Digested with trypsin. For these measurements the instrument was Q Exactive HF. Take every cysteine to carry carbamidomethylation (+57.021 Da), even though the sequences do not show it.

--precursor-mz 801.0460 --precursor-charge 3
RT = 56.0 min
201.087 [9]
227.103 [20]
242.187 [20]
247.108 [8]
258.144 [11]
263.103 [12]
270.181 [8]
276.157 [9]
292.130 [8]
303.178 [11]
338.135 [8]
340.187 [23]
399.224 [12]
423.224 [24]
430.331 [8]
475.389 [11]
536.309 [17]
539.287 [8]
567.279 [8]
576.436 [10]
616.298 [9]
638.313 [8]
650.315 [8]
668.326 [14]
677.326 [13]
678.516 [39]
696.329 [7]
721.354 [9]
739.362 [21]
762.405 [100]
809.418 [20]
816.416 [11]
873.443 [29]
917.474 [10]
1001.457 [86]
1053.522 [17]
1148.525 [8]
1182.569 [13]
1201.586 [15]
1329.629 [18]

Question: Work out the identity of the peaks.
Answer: 762.405 (y6), 1001.457 (b10), 873.443 (y7-NH3), 423.224 (y3), 340.187 (int. PEL), 739.362 (b8), 227.103 (int. PE), 1053.522 (y8), 536.309 (y4), 668.326 (b7), 1182.569 (y9), 263.103 (int. FD), 258.144 (a3), 721.354 (b8-H2O), 616.298 (int. PELFE), 276.157 (y2), 201.087 (int. EA), 539.287 (b6), 292.130 (int. YQ), 567.279 (int. PSGPVE), 1148.525 (b11), 650.315 (b7-H2O)

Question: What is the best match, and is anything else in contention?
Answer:
  TPSGPVEAFDFAEYQPELFEK - 99%

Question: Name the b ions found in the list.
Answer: b6, b7, b8, b10 and b11.

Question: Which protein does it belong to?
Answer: Collagen alpha-3(VI) chain (Col6a3, E9PWQ3), residues 1890 to 1910.

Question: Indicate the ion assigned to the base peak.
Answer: Ion y6 is the peak at m/z 762.405: the last 6 residues (PELFEK), charge 1+.

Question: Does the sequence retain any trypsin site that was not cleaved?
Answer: It has none.